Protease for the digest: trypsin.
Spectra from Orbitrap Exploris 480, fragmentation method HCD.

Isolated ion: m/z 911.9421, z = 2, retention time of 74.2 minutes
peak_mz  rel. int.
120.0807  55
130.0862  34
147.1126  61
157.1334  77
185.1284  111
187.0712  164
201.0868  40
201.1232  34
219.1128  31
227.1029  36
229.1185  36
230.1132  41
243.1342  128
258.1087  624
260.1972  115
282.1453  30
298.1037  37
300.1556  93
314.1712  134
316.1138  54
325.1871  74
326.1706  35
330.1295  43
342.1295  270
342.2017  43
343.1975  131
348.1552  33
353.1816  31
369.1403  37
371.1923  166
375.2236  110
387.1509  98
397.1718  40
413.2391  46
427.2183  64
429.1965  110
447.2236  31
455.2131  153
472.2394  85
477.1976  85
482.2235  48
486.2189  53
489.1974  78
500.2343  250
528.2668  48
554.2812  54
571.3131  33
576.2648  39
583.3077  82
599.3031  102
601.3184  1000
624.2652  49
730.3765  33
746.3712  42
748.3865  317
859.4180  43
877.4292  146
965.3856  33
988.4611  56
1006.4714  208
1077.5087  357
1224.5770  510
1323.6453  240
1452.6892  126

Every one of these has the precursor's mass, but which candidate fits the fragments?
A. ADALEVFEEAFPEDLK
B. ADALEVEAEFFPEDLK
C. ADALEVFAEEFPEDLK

(C)
The b and y ions that match come to 15 for A, 13 for B and 17 for C.

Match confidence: 99%
Fragment matches:
601.32 → y5
258.11 → b3
1224.58 → y10
1077.51 → y9
748.39 → y6
342.13 → int(PED)
500.23 → b5
1323.65 → y11
1006.47 → y8
371.19 → b4
187.07 → b2
455.21 → int(PEDL)
877.43 → y7
314.17 → int(ALE)
343.20 → a4
243.13 → int(LE)
1452.69 → y12
260.20 → y2
185.13 → int(AL)
429.20 → int(DALE)
375.22 → y3
599.30 → b6
300.16 → int(DAL)
477.20 → int(FAEE)
472.24 → a5
583.31 → y5-18
489.20 → int(FPED)
157.13 → int(AL-28)
147.11 → y1
988.46 → y8-18
120.08 → imm. F
482.22 → b5-18
413.24 → int(ALEV)
342.20 → int(LEV)
330.13 → int(AEE)
859.42 → y7-18
746.37 → b7
230.11 → a3
201.09 → int(AE)
227.10 → int(PE)
229.12 → int(EV)
201.12 → int(EV-28)
130.09 → y1-17
730.38 → y6-18
348.16 → int(FAE)
353.18 → b4-18
447.22 → int(EVFA)
219.11 → int(FA)